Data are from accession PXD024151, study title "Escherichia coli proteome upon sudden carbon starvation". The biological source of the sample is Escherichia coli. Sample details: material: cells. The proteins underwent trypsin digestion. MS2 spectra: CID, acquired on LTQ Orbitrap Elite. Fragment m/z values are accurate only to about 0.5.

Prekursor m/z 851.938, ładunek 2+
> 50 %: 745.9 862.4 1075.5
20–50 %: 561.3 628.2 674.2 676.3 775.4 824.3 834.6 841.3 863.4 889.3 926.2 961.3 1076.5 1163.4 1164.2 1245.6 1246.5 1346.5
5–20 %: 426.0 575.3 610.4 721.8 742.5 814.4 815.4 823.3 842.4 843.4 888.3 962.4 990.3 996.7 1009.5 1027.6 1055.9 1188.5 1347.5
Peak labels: y5 = 561.3; y6 +D = 676.3; y7 +V = 775.4; y8 +S = 862.4; y9 +V = 961.3; y10 +N = 1075.5; y11 +I = 1188.5; y12 +G = 1245.6; y13 +T = 1346.5; b7 = 628.2; b9 +NV = 841.3; b11 +SV = 1027.6; b7-H2O = 610.4; b9-H2O = 823.3; b9-NH3 = 824.3; b11-H2O = 1009.5; b9 isotope = 842.4; y8 isotope = 863.4; y9 isotope = 962.4; y10 isotope = 1076.5; y12 isotope = 1246.5; y13 isotope = 1347.5
Top candidate: DAGLTGINVSVDSLDAR, probability 99%
Modifications: none
Theoretical neutral mass: 1701.8533 Da
Backbone bonds with an ion: 9 of 16
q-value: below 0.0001
Protein match: GTP 3',8-cyclase (moaA, P65383)
Location: 114-130
Taxon: Escherichia coli
Order not fixed by the main ion series: D1-L4, S13-R17